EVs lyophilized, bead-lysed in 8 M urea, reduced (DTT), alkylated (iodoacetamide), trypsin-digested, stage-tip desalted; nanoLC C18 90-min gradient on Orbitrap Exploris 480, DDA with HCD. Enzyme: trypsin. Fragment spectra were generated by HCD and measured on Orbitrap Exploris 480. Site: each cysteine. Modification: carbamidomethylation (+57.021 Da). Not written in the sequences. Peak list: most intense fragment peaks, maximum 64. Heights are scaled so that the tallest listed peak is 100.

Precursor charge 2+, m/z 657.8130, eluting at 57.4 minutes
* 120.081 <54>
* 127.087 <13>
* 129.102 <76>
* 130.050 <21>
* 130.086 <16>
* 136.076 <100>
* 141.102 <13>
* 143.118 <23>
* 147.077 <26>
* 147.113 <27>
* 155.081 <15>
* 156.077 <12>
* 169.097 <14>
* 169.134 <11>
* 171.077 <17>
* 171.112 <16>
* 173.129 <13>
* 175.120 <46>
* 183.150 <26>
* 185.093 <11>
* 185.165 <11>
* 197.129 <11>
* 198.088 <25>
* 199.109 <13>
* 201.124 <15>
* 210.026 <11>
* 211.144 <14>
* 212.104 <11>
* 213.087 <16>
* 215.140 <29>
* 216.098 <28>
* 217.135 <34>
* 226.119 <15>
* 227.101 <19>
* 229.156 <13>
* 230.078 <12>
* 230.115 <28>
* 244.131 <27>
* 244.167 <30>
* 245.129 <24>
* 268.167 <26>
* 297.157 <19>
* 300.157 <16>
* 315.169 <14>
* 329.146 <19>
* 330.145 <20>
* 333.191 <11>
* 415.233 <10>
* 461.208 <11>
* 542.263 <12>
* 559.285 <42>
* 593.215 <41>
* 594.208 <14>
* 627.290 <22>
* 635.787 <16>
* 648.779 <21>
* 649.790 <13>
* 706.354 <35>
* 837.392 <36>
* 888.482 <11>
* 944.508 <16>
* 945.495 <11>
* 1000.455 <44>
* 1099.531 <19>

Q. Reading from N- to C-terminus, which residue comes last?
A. Arginine, symbol R.

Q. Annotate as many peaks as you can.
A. 175.120 -> y1 | 333.191 -> y3 | 559.285 -> y5 | 706.354 -> y6 | 837.392 -> y7 | 1000.455 -> y8 | 1099.531 -> y9 | 216.098 -> b2 | 315.169 -> b3 | 542.263 -> y5-NH3 | 198.088 -> b2-H2O | 297.157 -> b3-H2O | 461.208 -> b4-NH3 | 120.081 -> imm F | 136.076 -> imm Y

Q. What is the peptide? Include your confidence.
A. {"QSVYMFPEGTR": 0.99}

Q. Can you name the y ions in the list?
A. y1, y3, y5, y6, y7, y8 and y9.

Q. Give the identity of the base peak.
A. That's imm Y at m/z 136.076, in other words the immonium ion of tyrosine.

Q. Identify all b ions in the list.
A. b2 and b3.